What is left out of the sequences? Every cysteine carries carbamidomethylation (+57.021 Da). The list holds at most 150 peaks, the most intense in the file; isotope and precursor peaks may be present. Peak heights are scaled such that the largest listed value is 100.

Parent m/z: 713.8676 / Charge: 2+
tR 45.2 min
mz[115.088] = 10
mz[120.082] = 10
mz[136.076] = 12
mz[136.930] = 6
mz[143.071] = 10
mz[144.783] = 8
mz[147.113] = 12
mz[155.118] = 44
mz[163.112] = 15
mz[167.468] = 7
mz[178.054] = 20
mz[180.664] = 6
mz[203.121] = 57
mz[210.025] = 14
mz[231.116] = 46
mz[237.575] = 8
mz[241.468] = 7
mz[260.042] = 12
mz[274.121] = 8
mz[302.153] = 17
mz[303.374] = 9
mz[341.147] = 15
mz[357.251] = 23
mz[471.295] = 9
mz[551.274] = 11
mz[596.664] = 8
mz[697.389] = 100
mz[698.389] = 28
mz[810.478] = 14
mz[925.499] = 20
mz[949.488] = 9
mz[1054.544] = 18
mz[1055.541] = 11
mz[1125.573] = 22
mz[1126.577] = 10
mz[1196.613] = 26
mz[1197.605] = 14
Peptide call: VMAAEN[+0.9840]IPENPLK, 99%
Modifications: deamidation on N6
Theoretical neutral mass: 1425.7174 Da
Precursor error: +2.3 ppm
Explained intensity: 64%
Bond coverage: 9 of 12
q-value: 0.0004
Protein match: Signal transducer and activator of transcription 1-alpha/beta (STAT1, P42224)
Location: 653-665
Species: Homo sapiens
Observed mass: 1425.721 Da
Fragment assignments: {"147.113": "y1", "203.121": "a2", "231.116": "b2", "274.121": "int. MAA", "302.153": "b3", "341.147": "int. PEN", "357.251": "y3", "471.295": "y4", "697.389": "y6", "698.389": "y6 iso1", "810.478": "y7", "925.499": "y8", "1054.544": "y9", "1055.541": "y9 iso1", "1125.573": "y10", "1126.577": "y10 iso1", "1196.613": "y11"}

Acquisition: Digested with trypsin. Instrument and fragmentation method: Q Exactive, HCD.